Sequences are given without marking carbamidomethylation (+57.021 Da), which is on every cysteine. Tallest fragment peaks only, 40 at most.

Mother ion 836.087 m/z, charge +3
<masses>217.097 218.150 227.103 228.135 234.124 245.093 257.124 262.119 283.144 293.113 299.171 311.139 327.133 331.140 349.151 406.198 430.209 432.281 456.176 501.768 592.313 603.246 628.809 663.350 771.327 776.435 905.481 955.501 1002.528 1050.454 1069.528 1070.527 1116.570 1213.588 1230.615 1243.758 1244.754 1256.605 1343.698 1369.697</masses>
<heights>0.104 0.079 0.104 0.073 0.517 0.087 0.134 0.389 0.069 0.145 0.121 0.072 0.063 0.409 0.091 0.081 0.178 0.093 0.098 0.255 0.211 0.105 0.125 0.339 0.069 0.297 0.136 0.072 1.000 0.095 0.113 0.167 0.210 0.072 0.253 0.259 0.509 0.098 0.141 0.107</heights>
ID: NFSVFYYEILNNPELACTLAK
Conf.: high, 99%
Alternatives: none in contention
Mods: only the fixed ones
Elemental formula: C116H172N26O34S
Intensity explained: 75%
Backbone bonds with an ion: 13 of 20
Observed mass: 2505.239 Da
Assigned peaks: {"1002.53": "y9", "234.12": "a2", "331.14": "b3-H2O", "262.12": "b2", "663.35": "y6", "776.44": "y7", "501.77": "y9 2+", "1230.62": "y11", "592.31": "y5", "1116.57": "y10", "430.21": "b4-H2O", "293.11": "YE internal", "1343.70": "y12", "905.48": "y8", "603.25": "FYYE internal", "227.10": "PE internal", "456.18": "YYE internal", "1050.45": "b8", "432.28": "y4", "349.15": "b3", "245.09": "b2-NH3", "406.20": "YEI internal", "218.15": "y2", "228.14": "LN internal", "311.14": "FY internal", "1213.59": "y11-NH3", "283.14": "FY-CO internal", "327.13": "YY internal"}

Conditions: Sample source (organism): Homo sapiens. Recorded for this sample: run type: fraction series; material: cell lysate tryptic digest; method: 2D SCX-RP UHPLC-MS/MS, long gradients; fraction: SCX 50 mM salt step. Fragmentation | HCD.